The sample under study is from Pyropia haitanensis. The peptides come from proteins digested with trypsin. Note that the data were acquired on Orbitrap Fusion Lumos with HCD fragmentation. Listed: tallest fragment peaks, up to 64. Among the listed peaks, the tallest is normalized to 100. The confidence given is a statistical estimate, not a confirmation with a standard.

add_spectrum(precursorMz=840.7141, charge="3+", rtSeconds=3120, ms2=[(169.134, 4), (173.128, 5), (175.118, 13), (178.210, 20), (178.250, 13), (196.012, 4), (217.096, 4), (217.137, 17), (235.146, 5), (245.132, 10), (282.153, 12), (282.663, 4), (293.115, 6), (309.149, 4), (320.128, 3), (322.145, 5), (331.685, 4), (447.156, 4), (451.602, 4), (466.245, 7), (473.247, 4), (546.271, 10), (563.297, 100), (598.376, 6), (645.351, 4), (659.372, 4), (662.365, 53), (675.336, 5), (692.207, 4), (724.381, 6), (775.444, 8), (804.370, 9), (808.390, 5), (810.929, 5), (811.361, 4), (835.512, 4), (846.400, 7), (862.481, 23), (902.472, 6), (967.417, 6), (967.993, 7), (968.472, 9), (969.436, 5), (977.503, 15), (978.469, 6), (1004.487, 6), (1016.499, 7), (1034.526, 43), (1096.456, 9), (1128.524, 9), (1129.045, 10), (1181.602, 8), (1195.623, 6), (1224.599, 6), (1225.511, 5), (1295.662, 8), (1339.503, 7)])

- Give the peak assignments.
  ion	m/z
y1+ +R	175.12
y3+ +YQ	466.25
y4+ +P	563.30
y4++	282.15
y5+ +V	662.37
y5++	331.69
y6+ +I	775.44
y7+ +S	862.48
y8+ +D	977.50
y9+ +G	1034.53
y10+ +F	1181.60
y11+ +N	1295.66
b2+ +ML	245.13
b4+ +LD	473.25
b8+	967.42
b9+ +E	1096.46
b10+ +E	1225.51
y4-NH3+	546.27
y5-NH3+	645.35
y9-H2O+	1016.50
a2+	217.14
int. EY	293.12
int. FGD	320.13

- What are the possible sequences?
  MLLDSDEYEENFGDSIVPYQR
Reliability: very strong

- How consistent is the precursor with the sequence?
  Error +1.7 ppm vs. calculated m/z 840.7127.